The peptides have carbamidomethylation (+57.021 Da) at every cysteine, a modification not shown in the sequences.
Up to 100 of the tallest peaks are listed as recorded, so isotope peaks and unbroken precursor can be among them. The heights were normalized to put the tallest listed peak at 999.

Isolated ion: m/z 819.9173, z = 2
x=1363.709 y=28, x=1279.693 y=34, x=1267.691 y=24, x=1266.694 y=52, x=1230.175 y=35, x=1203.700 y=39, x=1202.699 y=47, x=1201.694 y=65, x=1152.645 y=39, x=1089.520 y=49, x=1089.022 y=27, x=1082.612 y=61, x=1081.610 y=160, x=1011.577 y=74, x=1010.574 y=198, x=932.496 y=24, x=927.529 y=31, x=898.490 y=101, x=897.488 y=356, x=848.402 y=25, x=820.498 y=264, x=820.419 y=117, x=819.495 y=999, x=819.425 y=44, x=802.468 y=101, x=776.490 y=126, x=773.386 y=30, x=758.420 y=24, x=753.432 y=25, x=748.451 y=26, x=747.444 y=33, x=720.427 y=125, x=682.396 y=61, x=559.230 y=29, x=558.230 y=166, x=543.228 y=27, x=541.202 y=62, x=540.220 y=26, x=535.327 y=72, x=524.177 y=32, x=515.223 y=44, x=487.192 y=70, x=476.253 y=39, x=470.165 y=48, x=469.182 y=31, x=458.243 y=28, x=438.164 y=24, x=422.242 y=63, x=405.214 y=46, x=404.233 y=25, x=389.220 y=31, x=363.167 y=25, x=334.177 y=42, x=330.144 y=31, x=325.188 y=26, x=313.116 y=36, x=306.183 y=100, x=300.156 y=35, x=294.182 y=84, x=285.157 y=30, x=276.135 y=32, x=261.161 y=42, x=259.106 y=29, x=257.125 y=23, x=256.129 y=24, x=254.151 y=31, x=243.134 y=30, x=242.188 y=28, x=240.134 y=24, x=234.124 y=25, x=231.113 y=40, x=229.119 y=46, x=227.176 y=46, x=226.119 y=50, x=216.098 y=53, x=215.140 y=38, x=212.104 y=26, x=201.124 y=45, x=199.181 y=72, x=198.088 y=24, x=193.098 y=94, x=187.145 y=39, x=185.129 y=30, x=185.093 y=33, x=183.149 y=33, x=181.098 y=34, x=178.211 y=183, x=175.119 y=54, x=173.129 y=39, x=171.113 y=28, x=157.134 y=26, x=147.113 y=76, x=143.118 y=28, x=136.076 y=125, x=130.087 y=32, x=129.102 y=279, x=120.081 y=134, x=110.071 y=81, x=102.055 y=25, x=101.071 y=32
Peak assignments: 147.113 (y1); 294.182 (y2); 422.242 (y3); 535.327 (y4); 682.396 (y5); 753.432 (y6); 897.488 (y8); 1010.574 (y9); 1081.610 (y10); 1152.645 (y11); 1266.694 (y12); 129.102 (y1-H2O); 130.087 (y1-NH3); 404.233 (y3-H2O); 405.214 (y3-NH3); 1363.709 (y13-NH3); 198.088 (internal-GSA-H2O); 216.098 (internal-GSA); 257.125 (internal-NAA); 330.144 (internal-TNN); 363.167 (internal-GSAF); 389.220 (internal-FLQ); 101.071 (Imm-Q); 120.081 (Imm-F); 898.490 (y8 isotope); 1011.577 (y9 isotope); 1082.612 (y10 isotope); 1267.691 (y12 isotope)
Proposed peptide: [Acetyl]-N[Deamidated]TNNAAIGSAFLQFK (confidence 0.45); [Acetyl]-NTN[Deamidated]NAAIGSAFLQFK (confidence 0.40)
The fragments leave the site open.

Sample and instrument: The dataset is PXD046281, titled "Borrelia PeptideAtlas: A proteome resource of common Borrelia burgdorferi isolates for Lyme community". This sample is of Borreliella burgdorferi origin. Sample conditions: run type: fraction series; strain: B31-5A4; extract: total proteome, high pH reversed-phase fractionation; fraction: fraction 10.